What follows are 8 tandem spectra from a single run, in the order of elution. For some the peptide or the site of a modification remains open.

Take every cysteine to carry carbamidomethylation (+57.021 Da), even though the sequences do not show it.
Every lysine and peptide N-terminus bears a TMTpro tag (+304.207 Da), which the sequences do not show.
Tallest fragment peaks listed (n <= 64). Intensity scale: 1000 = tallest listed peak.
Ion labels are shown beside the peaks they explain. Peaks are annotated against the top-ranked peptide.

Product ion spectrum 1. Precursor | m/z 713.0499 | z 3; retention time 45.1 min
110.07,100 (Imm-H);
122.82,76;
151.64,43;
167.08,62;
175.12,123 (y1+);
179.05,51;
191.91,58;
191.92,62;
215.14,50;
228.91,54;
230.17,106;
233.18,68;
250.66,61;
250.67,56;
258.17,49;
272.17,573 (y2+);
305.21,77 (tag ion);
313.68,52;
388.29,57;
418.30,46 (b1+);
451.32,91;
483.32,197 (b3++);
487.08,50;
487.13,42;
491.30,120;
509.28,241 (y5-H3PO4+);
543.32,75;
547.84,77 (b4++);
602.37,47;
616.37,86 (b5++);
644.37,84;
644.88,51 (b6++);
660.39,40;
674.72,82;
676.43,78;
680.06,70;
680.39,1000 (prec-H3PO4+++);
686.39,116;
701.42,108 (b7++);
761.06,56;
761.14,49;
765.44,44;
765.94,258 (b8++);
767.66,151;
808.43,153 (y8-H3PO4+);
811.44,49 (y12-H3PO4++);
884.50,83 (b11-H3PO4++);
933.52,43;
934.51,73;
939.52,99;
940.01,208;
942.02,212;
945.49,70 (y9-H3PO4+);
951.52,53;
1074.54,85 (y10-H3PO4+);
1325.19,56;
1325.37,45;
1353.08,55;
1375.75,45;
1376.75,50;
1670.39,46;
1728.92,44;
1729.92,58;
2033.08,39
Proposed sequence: LKDEHGLEPAS[Phospho]PR [0.99]

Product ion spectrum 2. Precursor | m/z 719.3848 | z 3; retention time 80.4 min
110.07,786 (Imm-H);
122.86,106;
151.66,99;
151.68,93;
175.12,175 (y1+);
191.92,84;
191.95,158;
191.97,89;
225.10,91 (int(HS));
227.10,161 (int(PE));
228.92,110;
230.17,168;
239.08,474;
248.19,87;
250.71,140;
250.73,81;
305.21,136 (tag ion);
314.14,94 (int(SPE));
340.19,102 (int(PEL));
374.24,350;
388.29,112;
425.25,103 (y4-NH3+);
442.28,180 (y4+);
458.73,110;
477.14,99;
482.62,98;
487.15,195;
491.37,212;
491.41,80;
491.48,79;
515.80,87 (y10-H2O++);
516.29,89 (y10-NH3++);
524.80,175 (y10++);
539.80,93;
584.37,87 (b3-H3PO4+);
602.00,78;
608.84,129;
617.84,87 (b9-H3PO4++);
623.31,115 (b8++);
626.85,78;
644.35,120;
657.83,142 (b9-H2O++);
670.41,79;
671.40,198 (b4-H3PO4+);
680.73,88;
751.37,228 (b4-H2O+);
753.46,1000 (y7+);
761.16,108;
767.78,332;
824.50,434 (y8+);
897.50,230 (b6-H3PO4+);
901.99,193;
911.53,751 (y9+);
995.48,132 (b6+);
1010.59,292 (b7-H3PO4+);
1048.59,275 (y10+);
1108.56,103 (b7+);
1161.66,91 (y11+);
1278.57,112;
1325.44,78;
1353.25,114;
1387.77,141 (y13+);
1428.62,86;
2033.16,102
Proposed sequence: S[Phospho]PISPELHSAPLTPVAR [0.99]

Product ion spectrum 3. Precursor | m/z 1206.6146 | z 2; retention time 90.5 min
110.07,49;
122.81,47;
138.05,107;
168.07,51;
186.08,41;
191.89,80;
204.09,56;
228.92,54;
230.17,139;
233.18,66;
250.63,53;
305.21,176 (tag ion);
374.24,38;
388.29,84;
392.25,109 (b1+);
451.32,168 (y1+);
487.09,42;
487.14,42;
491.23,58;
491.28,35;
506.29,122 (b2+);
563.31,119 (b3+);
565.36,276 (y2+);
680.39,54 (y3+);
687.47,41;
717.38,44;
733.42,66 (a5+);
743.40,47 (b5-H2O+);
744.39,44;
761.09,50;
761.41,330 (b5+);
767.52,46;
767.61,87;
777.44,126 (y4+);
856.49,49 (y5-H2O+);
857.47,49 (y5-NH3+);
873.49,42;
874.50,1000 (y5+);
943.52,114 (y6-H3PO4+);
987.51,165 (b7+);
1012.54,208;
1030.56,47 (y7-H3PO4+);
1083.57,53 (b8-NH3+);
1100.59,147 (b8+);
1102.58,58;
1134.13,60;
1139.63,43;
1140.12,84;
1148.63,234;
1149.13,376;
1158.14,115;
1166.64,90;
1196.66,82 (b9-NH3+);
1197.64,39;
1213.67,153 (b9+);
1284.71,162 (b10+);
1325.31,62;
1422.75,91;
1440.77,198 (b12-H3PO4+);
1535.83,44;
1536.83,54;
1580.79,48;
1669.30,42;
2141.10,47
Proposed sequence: SNGPTPELLASS[Phospho]PPDNK [0.98]

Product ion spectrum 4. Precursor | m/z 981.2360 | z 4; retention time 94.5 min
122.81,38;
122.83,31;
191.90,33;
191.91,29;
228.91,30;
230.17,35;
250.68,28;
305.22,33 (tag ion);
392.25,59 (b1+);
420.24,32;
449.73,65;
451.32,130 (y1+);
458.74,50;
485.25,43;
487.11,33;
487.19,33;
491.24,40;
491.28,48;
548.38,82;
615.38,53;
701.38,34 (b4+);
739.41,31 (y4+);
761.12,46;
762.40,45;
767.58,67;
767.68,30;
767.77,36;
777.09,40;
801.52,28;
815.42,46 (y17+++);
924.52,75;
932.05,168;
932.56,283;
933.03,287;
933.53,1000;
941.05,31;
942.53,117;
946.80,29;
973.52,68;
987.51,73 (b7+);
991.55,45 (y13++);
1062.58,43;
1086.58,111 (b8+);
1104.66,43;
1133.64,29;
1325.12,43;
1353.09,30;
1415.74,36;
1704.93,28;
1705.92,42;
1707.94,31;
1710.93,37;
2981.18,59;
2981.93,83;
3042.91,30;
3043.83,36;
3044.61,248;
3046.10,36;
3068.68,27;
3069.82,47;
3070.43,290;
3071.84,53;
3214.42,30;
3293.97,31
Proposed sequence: SPPDQSAVPNT[Phospho]PPST[Phospho]PVKLEEAGDGCAK [0.50] or SPPDQSAVPNT[Phospho]PPS[Phospho]TPVKLEEAGDGCAK [0.25] or SPPDQSAVPNTPPS[Phospho]T[Phospho]PVKLEEAGDGCAK [0.15]
Too few site-determining ions to place the modification firmly.

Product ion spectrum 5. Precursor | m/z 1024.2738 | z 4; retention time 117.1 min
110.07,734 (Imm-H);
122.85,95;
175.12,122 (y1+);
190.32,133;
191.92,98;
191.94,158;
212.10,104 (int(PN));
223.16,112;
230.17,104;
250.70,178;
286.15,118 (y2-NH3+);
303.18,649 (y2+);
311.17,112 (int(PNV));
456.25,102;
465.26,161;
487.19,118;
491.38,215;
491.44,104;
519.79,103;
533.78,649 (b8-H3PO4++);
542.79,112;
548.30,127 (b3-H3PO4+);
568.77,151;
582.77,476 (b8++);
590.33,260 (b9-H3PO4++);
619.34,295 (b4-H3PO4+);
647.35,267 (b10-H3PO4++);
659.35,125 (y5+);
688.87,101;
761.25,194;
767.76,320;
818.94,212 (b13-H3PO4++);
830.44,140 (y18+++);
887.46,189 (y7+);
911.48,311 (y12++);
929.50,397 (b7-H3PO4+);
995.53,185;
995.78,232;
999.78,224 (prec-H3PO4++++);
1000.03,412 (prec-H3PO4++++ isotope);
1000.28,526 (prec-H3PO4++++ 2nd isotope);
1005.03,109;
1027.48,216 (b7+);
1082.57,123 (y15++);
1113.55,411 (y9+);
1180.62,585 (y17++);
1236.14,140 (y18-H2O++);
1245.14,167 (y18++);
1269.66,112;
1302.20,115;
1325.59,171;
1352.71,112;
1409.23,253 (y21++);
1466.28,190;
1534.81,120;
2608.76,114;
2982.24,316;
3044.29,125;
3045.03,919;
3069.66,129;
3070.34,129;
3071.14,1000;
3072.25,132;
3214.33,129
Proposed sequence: SSS[Phospho]APNVHINTIEPVNIDEKFPEVELQDQR [0.40] or S[Phospho]SSAPNVHINTIEPVNIDEKFPEVELQDQR [0.30] or SS[Phospho]SAPNVHINTIEPVNIDEKFPEVELQDQR [0.25]
Too few site-determining ions to place the modification firmly.

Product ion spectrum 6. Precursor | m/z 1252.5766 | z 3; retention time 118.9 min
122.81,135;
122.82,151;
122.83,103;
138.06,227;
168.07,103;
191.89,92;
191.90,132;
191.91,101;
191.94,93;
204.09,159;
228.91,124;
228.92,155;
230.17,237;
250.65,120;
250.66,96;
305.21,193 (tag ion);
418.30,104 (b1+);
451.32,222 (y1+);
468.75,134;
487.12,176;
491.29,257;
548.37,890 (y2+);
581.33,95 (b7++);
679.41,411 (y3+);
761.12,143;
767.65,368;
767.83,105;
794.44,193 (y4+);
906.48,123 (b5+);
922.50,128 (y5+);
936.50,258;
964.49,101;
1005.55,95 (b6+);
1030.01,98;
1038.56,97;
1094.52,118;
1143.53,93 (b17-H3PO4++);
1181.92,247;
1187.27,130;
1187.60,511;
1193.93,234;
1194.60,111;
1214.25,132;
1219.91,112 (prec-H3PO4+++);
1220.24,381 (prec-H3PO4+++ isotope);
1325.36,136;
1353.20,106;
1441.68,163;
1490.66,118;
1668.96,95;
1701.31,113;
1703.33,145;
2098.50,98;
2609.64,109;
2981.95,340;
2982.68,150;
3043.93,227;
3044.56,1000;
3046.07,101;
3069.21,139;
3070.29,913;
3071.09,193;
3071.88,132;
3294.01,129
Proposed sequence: LEETEVRSVAS[Phospho]NQS[Phospho]EMEYSSLQDMPK [0.15] or LEETEVRSVASNQSEMEYS[Phospho]S[Phospho]LQDMPK [0.10] or LEETEVRSVASNQSEMEY[Phospho]S[Phospho]SLQDMPK [0.10] or LEETEVRS[Phospho]VAS[Phospho]NQSEMEYSSLQDMPK [0.10] or anything else [0.55]
Too few site-determining ions to place the modification firmly.

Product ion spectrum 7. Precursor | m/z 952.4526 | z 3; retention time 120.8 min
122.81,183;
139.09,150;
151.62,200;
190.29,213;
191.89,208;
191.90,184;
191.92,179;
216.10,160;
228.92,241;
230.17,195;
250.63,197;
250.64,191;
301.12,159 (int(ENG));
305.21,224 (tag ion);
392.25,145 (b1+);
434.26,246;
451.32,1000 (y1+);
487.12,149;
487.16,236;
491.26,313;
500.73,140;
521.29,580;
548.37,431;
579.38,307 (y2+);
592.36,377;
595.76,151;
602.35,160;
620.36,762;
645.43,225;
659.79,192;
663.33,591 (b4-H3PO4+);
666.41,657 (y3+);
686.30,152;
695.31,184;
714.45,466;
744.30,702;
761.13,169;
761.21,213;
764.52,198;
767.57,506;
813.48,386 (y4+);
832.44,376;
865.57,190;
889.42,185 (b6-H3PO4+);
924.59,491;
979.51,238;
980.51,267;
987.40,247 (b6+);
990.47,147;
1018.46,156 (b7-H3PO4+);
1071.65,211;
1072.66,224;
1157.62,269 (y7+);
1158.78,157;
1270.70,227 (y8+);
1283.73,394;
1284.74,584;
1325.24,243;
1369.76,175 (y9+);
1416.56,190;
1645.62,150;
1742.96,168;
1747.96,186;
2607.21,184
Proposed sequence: SDSS[Phospho]PEENGQAVLENTFSQK [0.75] or SDS[Phospho]SPEENGQAVLENTFSQK [0.25]
Too few site-determining ions to place the modification firmly.

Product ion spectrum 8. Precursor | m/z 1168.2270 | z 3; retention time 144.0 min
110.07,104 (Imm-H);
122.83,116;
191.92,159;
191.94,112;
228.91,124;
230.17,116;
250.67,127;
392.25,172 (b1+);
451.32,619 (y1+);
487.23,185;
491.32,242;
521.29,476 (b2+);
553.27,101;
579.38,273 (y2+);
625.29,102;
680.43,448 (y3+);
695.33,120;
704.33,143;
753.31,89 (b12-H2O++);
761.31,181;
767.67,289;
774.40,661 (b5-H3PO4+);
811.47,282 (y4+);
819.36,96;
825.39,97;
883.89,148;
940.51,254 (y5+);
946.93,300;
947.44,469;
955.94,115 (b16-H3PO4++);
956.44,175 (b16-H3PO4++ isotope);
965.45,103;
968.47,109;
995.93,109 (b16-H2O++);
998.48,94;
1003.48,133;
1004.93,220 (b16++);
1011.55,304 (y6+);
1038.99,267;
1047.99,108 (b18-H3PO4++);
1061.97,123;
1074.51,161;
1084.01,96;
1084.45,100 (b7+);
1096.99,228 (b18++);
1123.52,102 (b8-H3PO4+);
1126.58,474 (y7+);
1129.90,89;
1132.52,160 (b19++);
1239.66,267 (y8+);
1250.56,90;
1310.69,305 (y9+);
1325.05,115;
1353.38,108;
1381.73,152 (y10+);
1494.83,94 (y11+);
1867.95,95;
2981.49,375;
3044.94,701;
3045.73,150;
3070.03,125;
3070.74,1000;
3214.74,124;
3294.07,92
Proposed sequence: SEPSS[Phospho]PDHGSSAIEQDLAALDAEMTQK [0.75] or SEPS[Phospho]SPDHGSSAIEQDLAALDAEMTQK [0.25]
Too few site-determining ions to place the modification firmly.

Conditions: Sample source (organism): Mus musculus. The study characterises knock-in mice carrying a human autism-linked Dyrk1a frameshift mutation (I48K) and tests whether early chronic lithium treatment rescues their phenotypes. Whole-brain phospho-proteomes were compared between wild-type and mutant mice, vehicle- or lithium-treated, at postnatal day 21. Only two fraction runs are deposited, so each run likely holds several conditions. Sample conditions: material: whole brain; time: postnatal day 21; extract: phosphopeptide immunoaffinity enrichment. Enzyme used for proteolysis: trypsin. The measurements used Orbitrap Fusion as the mass spectrometer and HCD for fragmentation.